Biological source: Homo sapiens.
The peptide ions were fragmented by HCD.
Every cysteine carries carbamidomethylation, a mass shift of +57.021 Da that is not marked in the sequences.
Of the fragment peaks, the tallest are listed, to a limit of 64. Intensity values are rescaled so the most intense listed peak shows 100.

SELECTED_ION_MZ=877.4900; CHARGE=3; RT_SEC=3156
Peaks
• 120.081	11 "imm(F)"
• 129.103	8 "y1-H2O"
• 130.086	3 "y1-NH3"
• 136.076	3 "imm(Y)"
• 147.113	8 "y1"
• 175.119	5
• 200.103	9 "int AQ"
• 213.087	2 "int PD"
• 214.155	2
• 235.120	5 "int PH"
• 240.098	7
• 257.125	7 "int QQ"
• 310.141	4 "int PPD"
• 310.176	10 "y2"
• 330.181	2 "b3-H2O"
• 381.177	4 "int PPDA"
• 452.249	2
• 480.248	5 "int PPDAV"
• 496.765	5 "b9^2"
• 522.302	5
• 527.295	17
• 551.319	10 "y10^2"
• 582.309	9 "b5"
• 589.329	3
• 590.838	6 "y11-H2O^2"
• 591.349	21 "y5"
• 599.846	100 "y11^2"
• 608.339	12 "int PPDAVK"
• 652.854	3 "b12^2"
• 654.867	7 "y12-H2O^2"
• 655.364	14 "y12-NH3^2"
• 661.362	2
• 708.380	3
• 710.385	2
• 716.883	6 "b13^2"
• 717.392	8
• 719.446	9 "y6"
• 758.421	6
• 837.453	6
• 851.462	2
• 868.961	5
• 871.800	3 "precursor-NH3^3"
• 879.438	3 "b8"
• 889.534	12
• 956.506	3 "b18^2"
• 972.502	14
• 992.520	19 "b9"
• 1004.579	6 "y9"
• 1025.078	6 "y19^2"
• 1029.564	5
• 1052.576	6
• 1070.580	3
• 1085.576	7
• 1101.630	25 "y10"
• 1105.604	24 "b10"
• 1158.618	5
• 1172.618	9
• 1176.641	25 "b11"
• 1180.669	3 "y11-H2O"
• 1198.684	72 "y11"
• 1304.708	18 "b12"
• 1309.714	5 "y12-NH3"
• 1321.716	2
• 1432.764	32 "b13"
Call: FSLPHPEALLAQQPPDAVKPAIYK
Confidence in the match: 90%
Mods: none
Calculated monoisotopic mass: 2629.4268 Da
Precursor error: +8.1 ppm
Protein's organism: Homo sapiens
Order not fixed by the main ion series: F1-H5, P6-A8, D16-V18, P20-I22